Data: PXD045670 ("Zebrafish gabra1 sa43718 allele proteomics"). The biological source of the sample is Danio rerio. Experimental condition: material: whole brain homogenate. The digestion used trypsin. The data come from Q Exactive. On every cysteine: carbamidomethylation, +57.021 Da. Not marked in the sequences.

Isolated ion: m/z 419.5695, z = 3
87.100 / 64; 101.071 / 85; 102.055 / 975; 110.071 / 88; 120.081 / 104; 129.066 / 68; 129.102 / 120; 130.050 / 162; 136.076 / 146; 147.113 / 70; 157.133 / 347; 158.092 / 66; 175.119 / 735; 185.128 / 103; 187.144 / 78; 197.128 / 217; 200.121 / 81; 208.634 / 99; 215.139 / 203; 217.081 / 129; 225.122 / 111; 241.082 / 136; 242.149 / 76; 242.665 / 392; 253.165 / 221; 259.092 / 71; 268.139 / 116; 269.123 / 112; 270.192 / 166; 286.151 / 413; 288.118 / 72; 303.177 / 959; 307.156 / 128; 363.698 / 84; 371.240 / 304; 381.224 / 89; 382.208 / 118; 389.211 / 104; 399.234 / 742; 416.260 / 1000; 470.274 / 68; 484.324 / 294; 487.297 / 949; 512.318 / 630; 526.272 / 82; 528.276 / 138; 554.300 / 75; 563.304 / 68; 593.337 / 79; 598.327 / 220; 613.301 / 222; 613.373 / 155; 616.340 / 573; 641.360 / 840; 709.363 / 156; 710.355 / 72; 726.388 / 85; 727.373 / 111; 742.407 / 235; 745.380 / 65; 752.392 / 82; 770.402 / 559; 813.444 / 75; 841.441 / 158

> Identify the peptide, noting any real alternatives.
IRELEEALQR
Confidence: confident, 99%
Other contenders: none close

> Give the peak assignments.
175.119: y1 +R | 303.177: y2 +Q | 416.260: y3 +L | 208.634: y3^2+ | 487.297: y4 +A | 616.340: y5 +E | 745.380: y6 +E | 270.192: b2 +IR | 399.234: b3 +E | 200.121: b3^2+ | 512.318: b4 +L | 641.360: b5 +E | 770.402: b6 +E | 841.441: b7 +A | 158.092: y1-NH3 | 286.151: y2-NH3 | 470.274: y4-NH3 | 598.327: y5-H2O | 727.373: y6-H2O | 563.304: y9-H2O^2+ | 253.165: b2-NH3 | 381.224: b3-H2O | 382.208: b3-NH3 | 752.392: b6-H2O | 371.240: a3 | 484.324: a4 | 742.407: a6 | 813.444: a7 | 157.133: internal-AL-CO | 185.128: internal-AL | 241.082: internal-EE-H2O | 242.149: internal-LQ | 259.092: internal-EE | 528.276: internal-RELE | 101.071: immonium Q | 102.055: immonium E
Likely co-fragmented peptide: ELTDAISHVDR (3+), giving 389.211: y3 | 526.272: y4 | 613.301: y5 | 726.388: y6